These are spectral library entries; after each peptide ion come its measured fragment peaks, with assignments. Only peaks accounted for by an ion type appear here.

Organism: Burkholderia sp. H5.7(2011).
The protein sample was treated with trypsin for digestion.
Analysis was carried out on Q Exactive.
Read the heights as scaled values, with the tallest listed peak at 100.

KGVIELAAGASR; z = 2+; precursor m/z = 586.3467
84.081(100%) = imm(K-NH3)
86.097(58%) = imm(L/I)
101.108(11%) = a1+
157.134(14%) = LA-CO internal
169.097(15%) = b2-NH3+
175.119(25%) = y1+
185.129(16%) = LA internal
186.124(10%) = b2+
267.182(12%) = b3-H2O+
285.194(24%) = b3+
370.282(15%) = a4+
390.209(11%) = y4+
398.278(16%) = b4+
461.246(21%) = y5+
532.285(42%) = y6+
577.838(11%) = precursor-NH3++
645.370(44%) = y7+
774.413(76%) = y8+
887.497(59%) = y9+
986.567(14%) = y10+
1043.585(55%) = y11+
Match confidence: 99%

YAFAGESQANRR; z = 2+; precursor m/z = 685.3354
112.087(24%) = imm(R-NH3)
120.081(75%) = imm(F)
136.076(73%) = imm(Y)
175.118(61%) = y1+
207.112(61%) = a2+
235.107(100%) = b2+
366.197(48%) = y6++
382.176(47%) = b3+
568.284(64%) = y10++
603.800(31%) = y11++
676.328(73%) = precursor-H2O++
676.826(81%) = precursor-NH3++
714.360(45%) = y6-NH3+
731.390(25%) = y6+
900.427(89%) = y8-NH3+
917.461(22%) = y8+
971.461(62%) = y9-NH3+
1118.531(42%) = y10-NH3+
Match confidence: 99%

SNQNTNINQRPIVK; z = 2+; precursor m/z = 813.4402
129.102(15%) = y1-H2O+
147.112(36%) = y1+
183.150(13%) = PI-CO internal
202.082(18%) = b2+
211.143(13%) = PI internal
243.109(23%) = NQ internal
246.182(39%) = y2+
330.141(48%) = b3+
444.180(12%) = b4+
456.317(49%) = y4+
612.412(16%) = y5+
648.869(13%) = y11++
704.396(15%) = y12-NH3++
740.469(17%) = y6+
755.339(14%) = b7-NH3+
804.924(72%) = precursor-NH3++
837.484(16%) = y7-NH3+
854.518(100%) = y7+
967.596(39%) = y8+
1081.637(50%) = y9+
1170.552(23%) = b10+
1182.691(46%) = y10+
1296.731(50%) = y11+
Match confidence: 99%

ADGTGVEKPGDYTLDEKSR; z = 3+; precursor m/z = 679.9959
159.076(40%) = a2+
187.071(35%) = b2+
240.135(39%) = EK-H2O internal
244.091(11%) = b3+
258.145(11%) = EK internal
519.287(38%) = y4+
634.314(65%) = y5+
640.806(45%) = y11++
641.312(49%) = y11++ 13C
674.322(14%) = precursor-NH3+++
747.394(46%) = y6+
760.368(14%) = y13-H2O++
769.380(21%) = y13++
847.421(36%) = y15++
847.925(42%) = y15++ 13C
1011.506(16%) = y8+
1280.617(100%) = y11+
Match confidence: 99%